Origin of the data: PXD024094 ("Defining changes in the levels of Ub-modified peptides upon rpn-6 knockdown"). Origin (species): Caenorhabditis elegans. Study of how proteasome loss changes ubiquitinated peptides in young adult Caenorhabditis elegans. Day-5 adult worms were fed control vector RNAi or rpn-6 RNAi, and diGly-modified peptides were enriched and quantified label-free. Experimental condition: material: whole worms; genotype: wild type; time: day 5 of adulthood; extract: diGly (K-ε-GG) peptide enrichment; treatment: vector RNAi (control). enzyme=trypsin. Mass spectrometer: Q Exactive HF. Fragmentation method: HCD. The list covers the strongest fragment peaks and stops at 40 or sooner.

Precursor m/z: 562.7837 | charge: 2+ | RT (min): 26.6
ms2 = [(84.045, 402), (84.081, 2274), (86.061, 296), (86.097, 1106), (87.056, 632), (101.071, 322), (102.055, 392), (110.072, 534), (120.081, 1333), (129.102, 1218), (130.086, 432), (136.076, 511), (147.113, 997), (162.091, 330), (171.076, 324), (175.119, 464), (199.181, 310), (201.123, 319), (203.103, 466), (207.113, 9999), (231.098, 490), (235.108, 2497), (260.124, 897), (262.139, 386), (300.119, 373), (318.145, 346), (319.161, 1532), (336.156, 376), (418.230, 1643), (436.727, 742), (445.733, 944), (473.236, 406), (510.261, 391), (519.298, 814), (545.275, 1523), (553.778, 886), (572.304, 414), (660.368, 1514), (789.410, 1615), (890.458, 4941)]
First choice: SFTEK[GG]VGDK
Certainty: 99%
Chemical formula: C48H77N13O18; Calculated mass: 1123.5510 Da; Precursor error: +1.7 ppm; Explained intensity: 81%; Bond coverage: 7 of 8; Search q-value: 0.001; Protein's organism: Caenorhabditis elegans; Neutral mass: 1123.553 Da
Peak assignments: {"y1": 147.113, "y2": 262.139, "y3": 319.161, "y4": 418.230, "y5": 660.368, "y6": 789.410, "y7": 890.458, "y7(2+)": 445.733, "b2": 235.108, "b3": 336.156, "y1-H2O": 129.102, "y1-NH3": 130.086, "y7-H2O(2+)": 436.727, "y8-H2O(2+)": 510.261, "b3-H2O": 318.145, "a2": 207.113, "parent-H2O(2+)": 553.778, "internal TE-CO": 203.103, "internal TE": 231.098, "internal TEK[GG]": 473.236, "internal TEK[GG]V": 572.304, "immonium E-H2O": 84.045, "immonium K-NH3": 84.081, "immonium E": 102.055, "immonium F": 120.081}